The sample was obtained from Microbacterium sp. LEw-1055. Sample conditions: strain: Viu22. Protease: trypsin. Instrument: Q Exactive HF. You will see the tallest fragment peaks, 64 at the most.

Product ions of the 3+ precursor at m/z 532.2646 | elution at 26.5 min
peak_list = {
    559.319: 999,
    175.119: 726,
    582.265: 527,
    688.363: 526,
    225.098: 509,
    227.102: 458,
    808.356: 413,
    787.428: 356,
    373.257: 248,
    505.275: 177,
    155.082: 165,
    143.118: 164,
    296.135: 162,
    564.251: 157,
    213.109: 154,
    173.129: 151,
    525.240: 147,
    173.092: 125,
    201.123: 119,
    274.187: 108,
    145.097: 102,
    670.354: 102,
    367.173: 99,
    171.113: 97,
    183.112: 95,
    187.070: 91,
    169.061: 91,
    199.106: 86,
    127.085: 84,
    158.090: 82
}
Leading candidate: SHAAGTGPEVEGEVVR, probability 0.99
Error: -1.7 ppm
Share of listed intensity explained: 84%
Measured neutral mass: 1593.772 Da
Assigned peaks:
int GP-CO	127.085
int GP	155.082
y1-NH3	158.090
int EG-H2O	169.061
y1	175.119
int EG	187.070
int PE-CO	199.106
b2	225.098
int PE	227.102
y2	274.187
b3	296.135
b4	367.173
y3	373.257
b6	525.240
y5	559.319
b7-H2O	564.251
b7	582.265
y6-H2O	670.354
y6	688.363
y7	787.428
b9	808.356